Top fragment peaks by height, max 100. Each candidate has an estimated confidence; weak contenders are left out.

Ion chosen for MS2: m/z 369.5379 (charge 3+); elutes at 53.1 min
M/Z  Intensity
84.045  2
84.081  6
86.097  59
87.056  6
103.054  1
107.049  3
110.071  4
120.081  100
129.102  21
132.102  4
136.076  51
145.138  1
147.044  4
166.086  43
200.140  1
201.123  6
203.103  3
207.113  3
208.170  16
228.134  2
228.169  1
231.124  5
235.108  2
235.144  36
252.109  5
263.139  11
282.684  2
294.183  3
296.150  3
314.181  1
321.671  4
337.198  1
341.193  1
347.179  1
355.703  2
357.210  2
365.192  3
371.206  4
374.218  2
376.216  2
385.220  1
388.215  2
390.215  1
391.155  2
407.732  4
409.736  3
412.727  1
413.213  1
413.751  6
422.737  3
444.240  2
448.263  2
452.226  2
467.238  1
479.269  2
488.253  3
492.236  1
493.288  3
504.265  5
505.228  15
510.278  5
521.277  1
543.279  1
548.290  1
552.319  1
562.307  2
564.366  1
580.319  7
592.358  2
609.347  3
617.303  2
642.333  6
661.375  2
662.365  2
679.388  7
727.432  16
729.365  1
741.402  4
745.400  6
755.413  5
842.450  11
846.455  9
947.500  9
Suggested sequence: VYVKHNISF
Probability: 0.99
Could also be: nothing close
Mods: none
Chemical formula: C53H79N13O13
Calculated mass: 1105.5920 Da
Mass error: -0.1 ppm
Protein's organism: Homo sapiens
Precursor neutral mass: 1105.592 Da
Assigned peaks:
- 166.086: y1
- 617.303: y5
- 745.400: y6
- 422.737: y7^2+
- 504.265: y8^2+
- 263.139: b2
- 314.181: b5^2+
- 741.402: b6
- 371.206: b6^2+
- 235.108: y2-H2O
- 609.347: b5-H2O
- 235.144: a2
- 200.140: NI-CO internal
- 201.123: IS internal
- 228.134: NI internal
- 228.169: VK internal
- 252.109: HN internal
- 365.192: HNI internal
- 452.226: HNIS internal
- 479.269: VKHN internal
- 493.288: KHNI internal
- 84.081: immonium K-NH3
- 86.097: immonium L/I
- 87.056: immonium N
- 110.071: immonium H
- 120.081: immonium F
- 136.076: immonium Y

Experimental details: Sample origin: Homo sapiens. Experimental condition: extract: MHC class I immunoprecipitated peptides. Data were acquired on peptides that had not been treated with a protease. The peptides were measured on orbitrap.